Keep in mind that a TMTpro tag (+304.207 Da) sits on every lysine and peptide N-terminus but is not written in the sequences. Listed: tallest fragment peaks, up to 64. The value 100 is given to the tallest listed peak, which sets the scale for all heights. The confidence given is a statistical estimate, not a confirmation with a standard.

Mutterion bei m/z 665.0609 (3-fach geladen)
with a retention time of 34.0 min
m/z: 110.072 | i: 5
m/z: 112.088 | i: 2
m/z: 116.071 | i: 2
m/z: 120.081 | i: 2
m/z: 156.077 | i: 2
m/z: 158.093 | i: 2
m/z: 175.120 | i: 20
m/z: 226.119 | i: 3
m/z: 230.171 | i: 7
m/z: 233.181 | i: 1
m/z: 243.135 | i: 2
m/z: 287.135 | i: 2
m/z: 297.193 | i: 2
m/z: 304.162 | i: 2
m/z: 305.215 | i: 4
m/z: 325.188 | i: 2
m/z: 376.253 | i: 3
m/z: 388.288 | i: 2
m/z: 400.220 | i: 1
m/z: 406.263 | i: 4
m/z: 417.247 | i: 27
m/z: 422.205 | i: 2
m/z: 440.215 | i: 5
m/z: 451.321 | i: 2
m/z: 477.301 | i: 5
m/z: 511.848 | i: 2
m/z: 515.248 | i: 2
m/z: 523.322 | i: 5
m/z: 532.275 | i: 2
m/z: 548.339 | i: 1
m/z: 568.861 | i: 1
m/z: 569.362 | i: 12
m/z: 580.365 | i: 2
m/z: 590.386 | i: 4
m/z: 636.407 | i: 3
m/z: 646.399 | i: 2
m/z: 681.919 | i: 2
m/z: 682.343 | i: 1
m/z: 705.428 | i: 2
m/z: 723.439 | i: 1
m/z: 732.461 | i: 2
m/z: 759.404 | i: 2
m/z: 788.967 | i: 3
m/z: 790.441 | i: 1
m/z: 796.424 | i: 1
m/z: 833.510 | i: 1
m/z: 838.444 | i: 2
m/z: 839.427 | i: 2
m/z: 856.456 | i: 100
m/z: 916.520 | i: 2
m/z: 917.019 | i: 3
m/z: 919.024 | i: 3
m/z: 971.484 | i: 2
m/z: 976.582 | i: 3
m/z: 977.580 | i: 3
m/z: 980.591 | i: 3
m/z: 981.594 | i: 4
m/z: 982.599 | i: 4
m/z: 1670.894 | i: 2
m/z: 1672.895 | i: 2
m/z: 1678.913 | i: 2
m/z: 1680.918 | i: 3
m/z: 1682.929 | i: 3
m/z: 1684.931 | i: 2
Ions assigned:
y1 +R 175.120
y2 +E 304.162
y3 +L 417.247
y4 +D 532.275
y7 +GAV 759.404
y8 +P 856.456
y9 +D 971.484
b1 +T 406.263
b2 +A 477.301
b3 +L 590.386
b4++ +K 511.848
b5++ +D 569.362
b7++ +PG 646.399
b8++ +A 681.919
b10++ +VD 788.967
y1-NH3 158.093
y2-NH3 287.135
y3-NH3 400.220
y4-NH3 515.248
y8-H2O 838.444
y8-NH3 839.427
PGA internal 226.119
LE internal 243.135
PGAV internal 325.188
PGAVD internal 440.215
KD internal 548.339
ALKD internal 732.461
imm. R-NH3 112.088
whole tag 305.215
Top candidate: TALKDPGAVDLER
Confidence: 0.99
Alternatives: none found
Mods: only the fixed ones; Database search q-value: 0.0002; Taxon: Mus musculus; Precursor neutral mass: 1992.161 Da; Residues the ladder does not order: none

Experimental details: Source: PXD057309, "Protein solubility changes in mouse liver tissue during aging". Species: Mus musculus. enzyme=trypsin. How were the spectra acquired? On Orbitrap Exploris 480, using HCD.